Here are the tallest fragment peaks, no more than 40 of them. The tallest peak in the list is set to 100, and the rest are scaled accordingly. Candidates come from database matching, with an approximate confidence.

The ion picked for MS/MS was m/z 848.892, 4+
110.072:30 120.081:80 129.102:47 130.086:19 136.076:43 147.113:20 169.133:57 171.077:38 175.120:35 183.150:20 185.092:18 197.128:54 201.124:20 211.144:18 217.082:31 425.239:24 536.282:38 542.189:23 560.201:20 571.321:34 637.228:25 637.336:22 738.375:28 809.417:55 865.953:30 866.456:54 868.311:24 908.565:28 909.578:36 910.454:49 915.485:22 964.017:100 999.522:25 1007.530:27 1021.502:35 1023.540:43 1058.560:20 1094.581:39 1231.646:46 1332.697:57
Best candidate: [+43.0058]-M[+15.9949]ETYC[+57.0215]SSGSTDTSPVIDAVTHALTATTPYTR
Probability: 0.90
Mods: carbamylation on the N-terminus, oxidation on M1 and carbamidomethylation on C5; Formula: C141H222N38O55S2; Intensity explained: 64%; From protein: D-beta-hydroxybutyrate dehydrogenase, mitochondrial (BDH1, Q02338); Location: 284-314; Observed mass: 3391.539 Da
Ions assigned: imm. H 110.072 | imm. Y 136.076 | internal PV-28 169.133 | y1 175.120 | internal SP 185.092 | internal PV 197.128 | internal VT 201.124 | internal TD 217.082 | internal PVID 425.239 | y4 536.282 | y5 637.336 | y6 738.375 | y7 809.417 | y16^2 865.953 | y16^2+i 866.456 | y8 910.454 | y17^2 915.485 | y18^2 964.017 | y19^2 1007.530 | y9 1023.540 | y10 1094.581 | y11 1231.646 | y12 1332.697

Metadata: Organism(s): Homo sapiens. The sample: material: liver tissue; method: LC-MS/MS, Q Exactive HF. The digest was prepared with trypsin. Frag. method: HCD.